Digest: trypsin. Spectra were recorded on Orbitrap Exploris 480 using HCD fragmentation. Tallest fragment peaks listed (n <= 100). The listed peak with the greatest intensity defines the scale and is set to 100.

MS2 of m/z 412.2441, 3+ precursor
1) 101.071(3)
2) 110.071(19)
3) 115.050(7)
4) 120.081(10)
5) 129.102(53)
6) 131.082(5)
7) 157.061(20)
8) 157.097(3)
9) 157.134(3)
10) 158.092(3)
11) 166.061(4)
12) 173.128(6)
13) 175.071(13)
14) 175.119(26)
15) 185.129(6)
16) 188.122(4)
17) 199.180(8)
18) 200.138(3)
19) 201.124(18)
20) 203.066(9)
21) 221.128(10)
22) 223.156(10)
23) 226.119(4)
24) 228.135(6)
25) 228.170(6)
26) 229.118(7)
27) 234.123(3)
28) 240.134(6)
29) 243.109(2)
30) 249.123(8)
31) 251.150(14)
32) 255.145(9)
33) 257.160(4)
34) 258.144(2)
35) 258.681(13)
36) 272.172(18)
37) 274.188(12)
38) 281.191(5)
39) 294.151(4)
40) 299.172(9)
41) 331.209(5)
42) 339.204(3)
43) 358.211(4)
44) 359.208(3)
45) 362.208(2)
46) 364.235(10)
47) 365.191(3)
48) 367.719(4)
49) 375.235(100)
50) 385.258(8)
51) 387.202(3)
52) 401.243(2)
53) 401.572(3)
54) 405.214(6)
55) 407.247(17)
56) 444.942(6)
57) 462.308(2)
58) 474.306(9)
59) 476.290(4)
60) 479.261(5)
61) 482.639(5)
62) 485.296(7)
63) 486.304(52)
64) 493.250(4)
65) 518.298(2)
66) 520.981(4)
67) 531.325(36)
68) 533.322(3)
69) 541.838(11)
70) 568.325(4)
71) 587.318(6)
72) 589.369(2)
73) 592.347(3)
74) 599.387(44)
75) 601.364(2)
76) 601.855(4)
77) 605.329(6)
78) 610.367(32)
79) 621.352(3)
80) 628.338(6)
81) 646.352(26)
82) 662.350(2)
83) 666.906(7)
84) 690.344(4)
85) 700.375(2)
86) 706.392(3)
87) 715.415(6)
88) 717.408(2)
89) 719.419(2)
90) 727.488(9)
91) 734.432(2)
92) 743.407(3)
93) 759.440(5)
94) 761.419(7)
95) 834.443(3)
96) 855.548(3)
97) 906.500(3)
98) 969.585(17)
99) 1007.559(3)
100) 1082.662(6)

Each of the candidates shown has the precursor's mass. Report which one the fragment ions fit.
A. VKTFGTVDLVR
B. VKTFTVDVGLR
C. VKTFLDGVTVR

Answer: C (VKTFLDGVTVR). Count of matched b and y ions: 9 for A, 7 for B and 15 for C.

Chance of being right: 99%
Fragment ions: 120.081 imm F; 158.092 y1-NH3; 175.119 y1; 188.122 y3++; 228.170 b2; 240.134 int GVT-H2O; 257.160 y2-NH3; 258.144 int GVT; 274.188 y2; 358.211 y3-NH3; 362.208 int TFL; 375.235 y3; 474.306 y4; 476.290 b4; 531.325 y5; 568.325 y10++; 589.369 b5; 628.338 y6-H2O; 646.352 y6; 743.407 b7-H2O; 759.440 y7; 761.419 b7; 906.500 y8; 1007.559 y9
Likely interfering peptide: SDLIHINQKLTIPR, 4+, precursor 412.74. Ions: 203.066 b2; 272.172 y2; 385.258 y3; 486.304 y4; 599.387 y5; 727.488 y6; 969.585 y8; 1082.662 y9